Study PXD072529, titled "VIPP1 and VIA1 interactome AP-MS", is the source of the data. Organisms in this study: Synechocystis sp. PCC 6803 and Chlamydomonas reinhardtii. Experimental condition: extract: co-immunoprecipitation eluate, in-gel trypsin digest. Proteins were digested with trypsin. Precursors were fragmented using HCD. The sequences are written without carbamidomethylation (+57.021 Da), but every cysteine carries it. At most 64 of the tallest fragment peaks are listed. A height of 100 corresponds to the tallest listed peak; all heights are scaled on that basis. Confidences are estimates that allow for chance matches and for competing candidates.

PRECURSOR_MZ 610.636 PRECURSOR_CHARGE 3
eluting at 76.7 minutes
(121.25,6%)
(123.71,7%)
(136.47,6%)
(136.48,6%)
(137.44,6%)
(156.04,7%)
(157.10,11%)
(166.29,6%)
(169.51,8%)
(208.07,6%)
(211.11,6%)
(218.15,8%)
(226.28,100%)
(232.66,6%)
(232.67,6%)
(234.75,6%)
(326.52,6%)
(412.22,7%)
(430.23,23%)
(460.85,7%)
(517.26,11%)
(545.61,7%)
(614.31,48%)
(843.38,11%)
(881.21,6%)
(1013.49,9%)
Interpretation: VGADLM[+15.9949]LTGLNDPSPDAK
Certainty: strong
Mods: oxidation on M6
Chemical formula: C77H128N20O29S
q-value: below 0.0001
From protein: Eukaryotic translation initiation factor 3 subunit F (CHLRE_16g654500v5, A0A2K3CT30)
Residues: 169-186
Taxon: Chlamydomonas reinhardtii
Order not shown by the fragments: V1-G2, A3-T8, G9-L10, N11-D12, P15-D16, A17-K18
Fragment ions:
b2+ 157.10
y2+ 218.15
y4-H2O+ 412.22
y4+ 430.23
y5+ 517.26
y6+ 614.31
y8+ 843.38
y10+ 1013.49